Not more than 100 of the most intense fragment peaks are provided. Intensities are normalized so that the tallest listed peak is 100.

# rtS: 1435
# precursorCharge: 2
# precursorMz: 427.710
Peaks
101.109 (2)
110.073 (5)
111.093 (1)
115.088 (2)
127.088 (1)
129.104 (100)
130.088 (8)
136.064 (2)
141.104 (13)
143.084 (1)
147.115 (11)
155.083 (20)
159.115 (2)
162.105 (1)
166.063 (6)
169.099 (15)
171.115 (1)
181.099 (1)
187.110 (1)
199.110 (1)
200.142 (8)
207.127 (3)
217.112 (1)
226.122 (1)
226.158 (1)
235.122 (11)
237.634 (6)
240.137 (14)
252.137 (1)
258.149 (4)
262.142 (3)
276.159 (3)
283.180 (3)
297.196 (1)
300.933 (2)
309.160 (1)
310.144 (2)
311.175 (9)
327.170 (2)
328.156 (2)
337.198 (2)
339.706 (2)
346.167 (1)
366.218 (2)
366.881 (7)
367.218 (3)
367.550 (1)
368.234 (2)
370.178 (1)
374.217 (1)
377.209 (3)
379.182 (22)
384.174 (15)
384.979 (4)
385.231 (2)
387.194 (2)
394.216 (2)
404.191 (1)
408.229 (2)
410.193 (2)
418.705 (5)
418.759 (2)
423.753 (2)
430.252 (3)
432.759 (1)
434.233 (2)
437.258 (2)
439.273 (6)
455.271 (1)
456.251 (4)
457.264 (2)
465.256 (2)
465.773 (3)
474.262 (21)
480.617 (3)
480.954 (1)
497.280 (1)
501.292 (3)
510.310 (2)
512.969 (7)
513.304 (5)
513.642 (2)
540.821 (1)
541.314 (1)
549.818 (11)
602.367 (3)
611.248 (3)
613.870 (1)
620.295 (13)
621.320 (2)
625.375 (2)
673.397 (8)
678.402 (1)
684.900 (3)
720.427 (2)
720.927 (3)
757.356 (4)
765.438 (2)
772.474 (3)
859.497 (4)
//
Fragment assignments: y1-H2O (129.10), y7 2+ (379.18), y6 (620.30), b2 (235.12), y1 (147.12), y1-NH3 (130.09), imm. H (110.07), p-H2O 2+ (418.71), y7 (757.36), a2 (207.13), y2 (262.14), y4 (434.23), imm. K (101.11), y3-NH3 (346.17), b2-H2O (217.11), y7-H2O 2+ (370.18)
Proposed peptides:
* PHGEATDK	0.95
Modified residues: none | Molecular formula: C35H55N11O14 | Matched intensity: 39% | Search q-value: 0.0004 | Observed mass: 853.405 Da | Peptide ends: one end was not made by the enzyme

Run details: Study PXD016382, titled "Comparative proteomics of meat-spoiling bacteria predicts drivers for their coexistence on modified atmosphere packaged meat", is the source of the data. Sample conditions: material: bacterial cells; medium: meat simulation medium; time: exponential growth phase. The proteins were cleaved with trypsin. For these measurements the instrument was Q Exactive HF-X and fragmentation was done by HCD.